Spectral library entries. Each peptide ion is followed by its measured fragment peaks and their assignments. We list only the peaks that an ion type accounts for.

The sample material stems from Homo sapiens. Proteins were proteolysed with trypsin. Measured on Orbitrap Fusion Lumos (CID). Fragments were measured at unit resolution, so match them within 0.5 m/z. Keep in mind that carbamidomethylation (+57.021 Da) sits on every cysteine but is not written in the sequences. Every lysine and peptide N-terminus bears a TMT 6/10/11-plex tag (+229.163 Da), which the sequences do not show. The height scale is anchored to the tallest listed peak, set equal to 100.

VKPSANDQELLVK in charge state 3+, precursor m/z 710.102
343.84[5%] = b2++
376.28[20%] = y1
377.30[2%] = y1 M+1
475.42[30%] = y2
476.47[5%] = y2 M+1
528.60[11%] = b6++ or y7-H2O++
586.01[100%] = b7++
588.38[28%] = y3
589.37[5%] = y3 M+1
594.52[4%] = y8++
650.11[32%] = b8++
658.65[3%] = a2
686.50[7%] = b2
687.52[2%] = b2 M+1
714.53[18%] = b9++
771.08[62%] = b10++
813.61[5%] = y5-NH3
827.68[44%] = b11++
830.57[10%] = y5
831.64[2%] = y5 M+1
877.39[19%] = b12++
900.83[7%] = y12++
940.63[2%] = y6-H2O
941.69[10%] = b5
1055.65[2%] = b6
1073.70[2%] = y7
1170.66[2%] = b7
1442.78[2%] = y11
Confidence: 0.99